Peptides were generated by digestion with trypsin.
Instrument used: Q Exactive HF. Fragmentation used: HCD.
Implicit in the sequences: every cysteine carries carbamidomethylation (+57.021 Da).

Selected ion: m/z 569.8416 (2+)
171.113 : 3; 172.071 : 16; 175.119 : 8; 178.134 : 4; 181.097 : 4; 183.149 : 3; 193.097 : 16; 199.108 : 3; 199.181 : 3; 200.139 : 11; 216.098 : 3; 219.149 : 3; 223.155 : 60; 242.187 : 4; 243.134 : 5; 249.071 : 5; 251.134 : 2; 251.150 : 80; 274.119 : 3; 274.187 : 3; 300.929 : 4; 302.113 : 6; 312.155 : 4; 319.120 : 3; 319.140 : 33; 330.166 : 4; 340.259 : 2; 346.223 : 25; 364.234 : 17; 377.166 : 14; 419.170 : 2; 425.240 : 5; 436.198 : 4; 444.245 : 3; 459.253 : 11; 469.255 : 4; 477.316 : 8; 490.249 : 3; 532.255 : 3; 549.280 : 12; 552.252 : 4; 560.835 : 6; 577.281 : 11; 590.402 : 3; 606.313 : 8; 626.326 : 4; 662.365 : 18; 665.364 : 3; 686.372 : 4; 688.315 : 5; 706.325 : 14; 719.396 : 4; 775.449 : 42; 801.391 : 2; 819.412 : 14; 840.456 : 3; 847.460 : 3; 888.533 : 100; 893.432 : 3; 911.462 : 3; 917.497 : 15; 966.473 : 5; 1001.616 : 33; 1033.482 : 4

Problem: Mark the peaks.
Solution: y_1 +R at 175.119, y_3 +CT at 436.198, y_4 +L at 549.280, y_5 +I at 662.365, y_6 +L at 775.449, y_7 +I at 888.533, y_8 +L at 1001.616, b_2 +HL at 251.150, b_3 +I at 364.234, b_4 +L at 477.316, b_5 +I at 590.402, y_3-NH3 at 419.170, y_4-NH3 at 532.255, b_3-H2O at 346.223, a_2 at 223.155, precursor-H2O 2+ at 560.835, LIL internal at 340.259

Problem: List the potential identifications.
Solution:
#1 HLILILCTR [0.99]
Further peaks fit a co-eluting peptide: GYPTIHFFR [z=2] - y_3 at 469.255, y_4 at 606.313, y_5 at 719.396, y_7 at 917.497